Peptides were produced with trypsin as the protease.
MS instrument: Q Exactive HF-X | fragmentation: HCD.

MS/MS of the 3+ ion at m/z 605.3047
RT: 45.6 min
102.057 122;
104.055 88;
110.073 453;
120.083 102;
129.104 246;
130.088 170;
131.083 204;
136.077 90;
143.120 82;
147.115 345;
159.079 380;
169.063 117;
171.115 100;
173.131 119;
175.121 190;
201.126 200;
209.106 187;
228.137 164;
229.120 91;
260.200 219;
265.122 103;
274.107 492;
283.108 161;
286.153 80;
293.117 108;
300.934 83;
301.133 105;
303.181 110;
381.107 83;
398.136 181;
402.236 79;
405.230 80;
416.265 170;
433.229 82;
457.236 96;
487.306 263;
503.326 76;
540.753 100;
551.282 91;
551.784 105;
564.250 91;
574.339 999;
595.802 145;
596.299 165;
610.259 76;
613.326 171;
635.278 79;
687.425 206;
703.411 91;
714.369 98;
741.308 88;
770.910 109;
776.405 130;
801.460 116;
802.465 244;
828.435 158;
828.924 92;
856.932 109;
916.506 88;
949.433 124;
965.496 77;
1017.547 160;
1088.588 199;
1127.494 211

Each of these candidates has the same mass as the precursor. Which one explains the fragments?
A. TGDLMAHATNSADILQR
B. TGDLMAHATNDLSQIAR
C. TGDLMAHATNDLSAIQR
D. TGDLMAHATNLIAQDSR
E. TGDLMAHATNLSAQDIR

C, i.e. TGDLMAHATNDLSAIQR. Matching b and y ions: 11 for A, 14 for B, 16 for C, 9 for D and 9 for E.

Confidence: 90%
Interpreted peaks: 574.339: y5, 274.107: b3, 110.073: immonium H, 159.079: b2, 487.306: y4, 1127.494: b11, 687.425: y6, 131.083: a2, 201.126: int. LS, 1088.588: y10, 175.121: y1, 209.106: int. AH, 613.326: y11++, 416.265: y3, 1017.547: y9, 173.131: int. LS-CO, 303.181: y2, 856.932: y16++, 770.910: y14++, 714.369: y13++, 229.120: int. DL, 564.250: b11++, 916.506: y8, 104.055: immonium M, 286.153: y2-NH3